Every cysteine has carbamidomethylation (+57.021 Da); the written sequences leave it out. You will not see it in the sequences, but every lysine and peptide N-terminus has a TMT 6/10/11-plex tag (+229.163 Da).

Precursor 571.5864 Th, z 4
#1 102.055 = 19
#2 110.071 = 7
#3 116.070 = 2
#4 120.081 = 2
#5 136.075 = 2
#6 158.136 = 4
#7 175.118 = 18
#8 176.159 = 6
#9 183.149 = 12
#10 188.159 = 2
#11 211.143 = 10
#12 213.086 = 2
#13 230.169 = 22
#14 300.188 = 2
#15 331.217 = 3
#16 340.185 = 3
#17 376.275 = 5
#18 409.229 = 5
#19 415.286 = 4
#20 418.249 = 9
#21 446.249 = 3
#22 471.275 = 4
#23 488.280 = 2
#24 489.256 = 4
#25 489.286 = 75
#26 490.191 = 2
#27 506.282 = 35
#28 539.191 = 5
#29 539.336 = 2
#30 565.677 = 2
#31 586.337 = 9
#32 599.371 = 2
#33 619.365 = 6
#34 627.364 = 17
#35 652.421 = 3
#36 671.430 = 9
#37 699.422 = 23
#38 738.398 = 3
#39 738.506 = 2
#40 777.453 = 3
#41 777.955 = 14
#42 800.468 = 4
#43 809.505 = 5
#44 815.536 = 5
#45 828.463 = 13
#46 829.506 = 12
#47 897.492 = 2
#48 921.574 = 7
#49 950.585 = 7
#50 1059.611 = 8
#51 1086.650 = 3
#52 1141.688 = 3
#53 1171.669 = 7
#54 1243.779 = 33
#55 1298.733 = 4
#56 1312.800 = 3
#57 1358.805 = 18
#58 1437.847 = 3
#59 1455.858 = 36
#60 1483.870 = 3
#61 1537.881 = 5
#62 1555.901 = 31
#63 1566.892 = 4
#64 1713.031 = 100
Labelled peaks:
E immonium	102.055
H immonium	110.071
y1	175.118
int(PI-CO)	183.149
int(PI)	211.143
int(PN(deam))	213.086
intact tag	230.169
b1	331.217
int(PIE)	340.185
y3	409.229
int(GK)	415.286
b2	418.249
b3-H2O	471.275
y4-NH3	489.256
b3	489.286
y4	506.282
b4	586.337
y5	619.365
int(PN(deam)GK)	627.364
a5	671.430
b5	699.422
a6	800.468
b6	828.463
y7	829.506
y9	1243.779
y10	1358.805
y11	1455.858
y12-H2O	1566.892
Best match: TSAPIEPN(deam)GKPLLPPHR (high)
Mass error: +0.5 ppm
Explained intensity: 61%
Backbone bonds with an ion: 13 of 16
Neutral mass: 2282.316 Da

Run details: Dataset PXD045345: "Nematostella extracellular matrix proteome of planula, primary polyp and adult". The sample was sourced from Nematostella vectensis. Sample conditions: material: decellularized mesoglea (extracellular matrix). Protein cleavage by trypsin. What were the spectra measured on? Q Exactive.